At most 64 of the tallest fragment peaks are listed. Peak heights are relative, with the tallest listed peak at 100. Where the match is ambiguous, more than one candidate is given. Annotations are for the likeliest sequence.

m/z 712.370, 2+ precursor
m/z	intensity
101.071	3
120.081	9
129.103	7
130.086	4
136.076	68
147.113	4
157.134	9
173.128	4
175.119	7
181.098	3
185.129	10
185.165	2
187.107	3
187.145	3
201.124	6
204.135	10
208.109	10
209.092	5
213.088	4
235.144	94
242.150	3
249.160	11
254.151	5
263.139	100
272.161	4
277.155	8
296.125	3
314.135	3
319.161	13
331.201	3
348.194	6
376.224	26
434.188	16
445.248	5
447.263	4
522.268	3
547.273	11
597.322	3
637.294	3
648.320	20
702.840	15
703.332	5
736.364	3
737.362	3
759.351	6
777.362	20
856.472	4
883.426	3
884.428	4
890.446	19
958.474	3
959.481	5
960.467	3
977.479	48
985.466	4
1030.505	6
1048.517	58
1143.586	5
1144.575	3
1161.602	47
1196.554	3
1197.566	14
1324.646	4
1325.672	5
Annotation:
147.113: y1
204.135: y2
319.161: y3
434.188: y4
547.273: y5
648.320: y6
777.362: y7
890.446: y8
977.479: y9
1048.517: y10
1161.602: y11
263.139: b2
376.224: b3
447.263: b4
129.103: y1-H2O
130.086: y1-NH3
187.107: y2-NH3
759.351: y7-H2O
1030.505: y10-H2O
1143.586: y11-H2O
1144.575: y11-NH3
235.144: a2
157.134: int(LA-CO)
173.128: int(SL-CO)
185.129: int(LA)
201.124: int(SL)
249.160: int(YL-CO)
254.151: int(LAS-H2O)
272.161: int(LAS)
277.155: int(YL)
348.194: int(YLA)
136.076: Y immonium
Best hit: VYLASLETLDN[+0.9840]GK
Posterior probability: 99%
Mods: deamidation on N11 | Elemental formula: C63H102N14O23 | Intensity explained: 81% | Backbone bonds with an ion: 11 of 12 | Protein match: Aldehyde dehydrogenase X, mitochondrial (ALDH1B1, P30837) | Protein positions: 117-129 | Precursor neutral mass: 1422.725 Da | Residues whose order the peaks leave open: V1-Y2

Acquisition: Source organism: Homo sapiens. Sample details: method: Q Exactive, LC-MS/MS. Protein cleavage by trypsin. The fragmentation method was HCD.